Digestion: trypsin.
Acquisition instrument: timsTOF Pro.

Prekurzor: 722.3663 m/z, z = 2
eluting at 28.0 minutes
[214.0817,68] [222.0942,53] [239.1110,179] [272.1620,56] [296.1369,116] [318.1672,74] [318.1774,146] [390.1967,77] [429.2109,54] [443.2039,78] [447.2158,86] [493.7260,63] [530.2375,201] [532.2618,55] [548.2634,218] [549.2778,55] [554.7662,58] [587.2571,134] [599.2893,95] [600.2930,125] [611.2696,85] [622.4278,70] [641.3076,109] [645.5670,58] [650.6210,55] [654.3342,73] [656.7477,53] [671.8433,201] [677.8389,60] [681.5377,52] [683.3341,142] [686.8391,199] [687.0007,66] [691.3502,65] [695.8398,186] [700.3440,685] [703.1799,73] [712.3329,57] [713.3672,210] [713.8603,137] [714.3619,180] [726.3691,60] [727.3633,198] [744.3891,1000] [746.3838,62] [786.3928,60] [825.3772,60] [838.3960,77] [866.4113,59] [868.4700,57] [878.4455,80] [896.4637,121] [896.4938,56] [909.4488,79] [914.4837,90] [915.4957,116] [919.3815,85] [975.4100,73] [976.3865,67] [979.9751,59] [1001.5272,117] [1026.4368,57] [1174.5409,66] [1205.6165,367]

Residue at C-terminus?
Lysine (K).

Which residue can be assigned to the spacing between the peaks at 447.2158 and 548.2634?
The separation is 101.0476, consistent with threonine (T) at residue mass 101.0477.

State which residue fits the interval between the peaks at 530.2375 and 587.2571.
The residue matching the gap of 57.0196 is glycine (G), residue mass 57.0215.

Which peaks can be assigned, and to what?
239.11 = b2 | 296.14 = b3 | 318.18 = y3 | 390.20 = b8-H2O^2 | 429.21 = y4-H2O | 443.20 = b4 | 447.22 = y4 | 530.24 = b5 | 548.26 = y5 | 554.77 = b11-H2O^2 | 587.26 = b6 | 671.84 = y13^2 | 700.34 = b7 | 713.37 = prec-H2O^2 | 713.86 = prec-NH3^2 | 714.36 = prec-NH3^2 13C | 726.37 = y7-H2O | 727.36 = y7-NH3 | 744.39 = y7 | 868.47 = a9 | 878.45 = b9-H2O | 896.46 = b9 | 896.49 = y9-H2O | 914.48 = y9 | 1001.53 = y10 | 1205.62 = y12

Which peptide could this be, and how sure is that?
{"THGFSGIPVTENGK": "99%"}

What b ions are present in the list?
b2, b3, b4, b5, b6, b7 and b9.

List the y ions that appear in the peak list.
y3, y4, y5, y7, y9, y10, y12 and y13.